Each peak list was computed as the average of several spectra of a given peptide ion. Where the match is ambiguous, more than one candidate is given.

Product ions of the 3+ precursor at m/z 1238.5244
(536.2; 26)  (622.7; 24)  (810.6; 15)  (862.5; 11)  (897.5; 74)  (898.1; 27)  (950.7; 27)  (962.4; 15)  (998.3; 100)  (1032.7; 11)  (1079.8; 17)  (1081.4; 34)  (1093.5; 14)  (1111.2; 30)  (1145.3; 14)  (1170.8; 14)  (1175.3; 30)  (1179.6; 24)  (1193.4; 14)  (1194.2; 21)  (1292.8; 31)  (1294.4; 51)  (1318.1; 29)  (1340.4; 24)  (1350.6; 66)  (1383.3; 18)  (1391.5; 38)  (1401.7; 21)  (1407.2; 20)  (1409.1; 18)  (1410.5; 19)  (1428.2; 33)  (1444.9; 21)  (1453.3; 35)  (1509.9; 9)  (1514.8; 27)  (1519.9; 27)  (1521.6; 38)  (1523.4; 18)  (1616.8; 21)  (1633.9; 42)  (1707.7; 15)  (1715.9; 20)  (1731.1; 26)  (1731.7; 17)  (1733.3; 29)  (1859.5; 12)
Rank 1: GVQGESAAHLENVDNEGM(ox)EDTSSNDITSSTSSSEGR, 99%
PTMs: oxidation on M18 | Protein match: Probable high-affinity hexose transporter ght8, mitochondrial (ght8, Q9P3U7) | Residues: 497-532 | Protein's organism: Schizosaccharomyces pombe
Marked peaks:
- y8, 810.6
- y9 +S, 897.5
- y10 +T, 998.3
- y15, 1514.8
- y20++, 1032.7
- y25++, 1318.1
- b10, 950.7
- b11 +E, 1079.8
- b13 +NV, 1292.8
- b15 +DN, 1521.6
- b17 +EG, 1707.7
- b27++, 1409.1
- b32++, 1633.9
- y11-H2O, 1093.5
- y22-H2O++, 1145.3

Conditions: This one is from Schizosaccharomyces pombe. Peptide fragmentation: CID. Fragment masses are of low resolution, good to about 0.5 m/z.